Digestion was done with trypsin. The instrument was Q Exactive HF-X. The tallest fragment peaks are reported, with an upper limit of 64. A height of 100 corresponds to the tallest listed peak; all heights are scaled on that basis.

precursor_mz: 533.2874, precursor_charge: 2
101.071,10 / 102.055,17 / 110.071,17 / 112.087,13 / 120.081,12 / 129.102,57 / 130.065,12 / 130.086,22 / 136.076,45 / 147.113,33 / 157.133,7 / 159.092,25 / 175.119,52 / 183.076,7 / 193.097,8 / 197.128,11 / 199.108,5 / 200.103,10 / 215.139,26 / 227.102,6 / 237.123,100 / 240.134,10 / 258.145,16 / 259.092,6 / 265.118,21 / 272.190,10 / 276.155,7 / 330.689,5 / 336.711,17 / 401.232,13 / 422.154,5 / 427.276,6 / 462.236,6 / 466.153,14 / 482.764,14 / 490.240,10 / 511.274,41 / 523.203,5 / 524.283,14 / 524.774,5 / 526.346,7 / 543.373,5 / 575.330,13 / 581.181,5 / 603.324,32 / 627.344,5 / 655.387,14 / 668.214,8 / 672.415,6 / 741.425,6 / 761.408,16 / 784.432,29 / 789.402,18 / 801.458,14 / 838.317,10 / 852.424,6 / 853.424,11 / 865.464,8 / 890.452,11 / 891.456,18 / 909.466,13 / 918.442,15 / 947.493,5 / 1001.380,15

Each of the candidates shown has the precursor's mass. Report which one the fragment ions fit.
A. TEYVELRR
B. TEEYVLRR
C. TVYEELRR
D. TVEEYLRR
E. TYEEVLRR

E, that is, TYEEVLRR.

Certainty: high
Peaks accounted for: 102.055 Imm-E, 112.087 Imm-R-NH3, 136.076 Imm-Y, 175.119 y1, 237.123 a2, 265.118 b2, 272.190 y4++, 336.711 y5++, 401.232 y6++, 422.154 int YEE, 427.276 y3-NH3, 482.764 y7++, 523.203 b4, 524.283 precursor-H2O++, 524.774 precursor-NH3++, 526.346 y4-NH3, 543.373 y4, 655.387 y5-NH3, 672.415 y5, 784.432 y6-NH3, 801.458 y6, 891.456 b7, 947.493 y7-NH3